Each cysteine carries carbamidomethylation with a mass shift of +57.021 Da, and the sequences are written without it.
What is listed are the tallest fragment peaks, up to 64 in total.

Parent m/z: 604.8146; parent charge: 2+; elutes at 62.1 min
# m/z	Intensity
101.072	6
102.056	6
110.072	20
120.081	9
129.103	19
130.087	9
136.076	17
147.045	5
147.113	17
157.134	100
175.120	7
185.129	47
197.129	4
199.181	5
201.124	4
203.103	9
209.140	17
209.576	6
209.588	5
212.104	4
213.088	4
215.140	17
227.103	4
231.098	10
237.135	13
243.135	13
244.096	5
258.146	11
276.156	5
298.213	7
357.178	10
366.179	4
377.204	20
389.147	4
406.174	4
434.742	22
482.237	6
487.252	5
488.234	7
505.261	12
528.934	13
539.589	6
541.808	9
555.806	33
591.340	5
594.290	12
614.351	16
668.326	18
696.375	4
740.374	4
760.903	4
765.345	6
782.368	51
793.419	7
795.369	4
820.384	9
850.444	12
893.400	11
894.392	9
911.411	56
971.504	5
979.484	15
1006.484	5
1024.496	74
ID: AILENYQTEK
Reliability: very strong
Alternatives: none close
Theoretical neutral mass: 1207.6085 Da
Precursor error: +5.1 ppm
Intensity explained: 66%
Order taken from the database: A1-I2
Assigned peaks: 147.113 = y1 | 276.156 = y2 | 377.204 = y3 | 505.261 = y4 | 668.326 = y5 | 782.368 = y6 | 911.411 = y7 | 1024.496 = y8 | 185.129 = b2 | 298.213 = b3 | 129.103 = y1-H2O | 130.087 = y1-NH3 | 258.146 = y2-H2O | 487.252 = y4-H2O | 488.234 = y4-NH3 | 765.345 = y6-NH3 | 893.400 = y7-H2O | 894.392 = y7-NH3 | 1006.484 = y8-H2O | 157.134 = a2 | 203.103 = int. TE-CO | 213.088 = int. TE-H2O | 215.140 = int. LE-CO | 231.098 = int. TE | 243.135 = int. LE | 244.096 = int. EN | 357.178 = int. LEN | 406.174 = int. NYQ | 101.072 = imm(Q) | 102.056 = imm(E) | 136.076 = imm(Y)

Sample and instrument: The sample is from Homo sapiens. Experimental condition: material: stimulated saliva; extract: LysC and trypsin digest; method: nano-LC C18 reversed phase, Q Exactive HF, top12 DDA HCD. How were the ions fragmented? By HCD.